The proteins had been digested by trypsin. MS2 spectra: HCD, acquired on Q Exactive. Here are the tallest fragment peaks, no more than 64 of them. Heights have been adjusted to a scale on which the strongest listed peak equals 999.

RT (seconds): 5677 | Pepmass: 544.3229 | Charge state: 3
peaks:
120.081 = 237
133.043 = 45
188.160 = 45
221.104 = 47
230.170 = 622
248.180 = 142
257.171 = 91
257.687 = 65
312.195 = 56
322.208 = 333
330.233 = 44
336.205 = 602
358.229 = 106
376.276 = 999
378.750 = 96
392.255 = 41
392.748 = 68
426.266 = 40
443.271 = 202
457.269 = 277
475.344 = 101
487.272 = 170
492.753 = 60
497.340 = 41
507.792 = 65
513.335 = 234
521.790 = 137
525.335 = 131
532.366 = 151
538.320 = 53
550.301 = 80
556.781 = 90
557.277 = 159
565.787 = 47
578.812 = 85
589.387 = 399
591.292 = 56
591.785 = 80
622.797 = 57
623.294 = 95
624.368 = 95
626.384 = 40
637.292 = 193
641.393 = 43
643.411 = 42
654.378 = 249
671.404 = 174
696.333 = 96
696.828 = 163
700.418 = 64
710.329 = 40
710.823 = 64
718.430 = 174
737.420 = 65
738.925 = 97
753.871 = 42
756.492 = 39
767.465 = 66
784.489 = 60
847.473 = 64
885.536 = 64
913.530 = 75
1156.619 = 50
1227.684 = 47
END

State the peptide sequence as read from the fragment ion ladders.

The neutral mass calculated from the precursor m/z 544.3229 and charge 3+ is 1629.947 Da.

y series, read from the C-terminus, starting from water plus a proton (19.018):
y1 376.276: +357.258 = K(+229.16)
y2 475.344: +99.068 = V
y3 532.366: +57.022 = G
y4 589.387: +57.021 = G
y5 718.430: +129.043 = E
y6 847.473: +129.043 = E
Beyond the last y ion, up to the whole peptide (MH+): 783.48 = a gap (residues unknown)

With a proton (1.007) as the starting point, the b ladder from the N-terminus reads:
b? 671.404: +670.397 = a gap (residues unknown)
b? 784.489: +113.085 = L/I
b? 913.530: +129.041 = E
b? 1156.619: +243.089 = possibly D + Q, or E + N, or G + W
From the last b ion up to MH+ less water: 456.32 = possibly K(+229.16) + V

Result: [670.397 Da]LEEGGVK[TMT6plex], incomplete where a mass is shown. Read L as L or I.

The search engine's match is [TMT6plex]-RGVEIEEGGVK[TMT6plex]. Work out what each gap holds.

[TMT6plex]-RGVE weighs 670.397, for the gap of 670.397.
The peptide's calculated mass is 1629.946 Da.

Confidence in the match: 99%
Assigned peaks:
ion	m/z
y1 +K[TMT6plex]	376.276
y2 +V	475.344
y3 +G	532.366
y4 +G	589.387
y5 +E	718.430
y6 +E	847.473
b4	671.404
b4²⁺	336.205
b5 +I	784.489
b5²⁺	392.748
b6 +E	913.530
b6²⁺	457.269
b7²⁺ +E	521.790
b8²⁺ +G	550.301
b9 +G	1156.619
b9²⁺	578.812
y5-H2O	700.418
y10-H2O	1227.684
b2-NH3	426.266
b3-NH3	525.335
b4-NH3	654.378
b5-NH3	767.465
a4	643.411
a5	756.492
a6	885.536
precursor-H2O³⁺	538.320
cleaved tag	230.170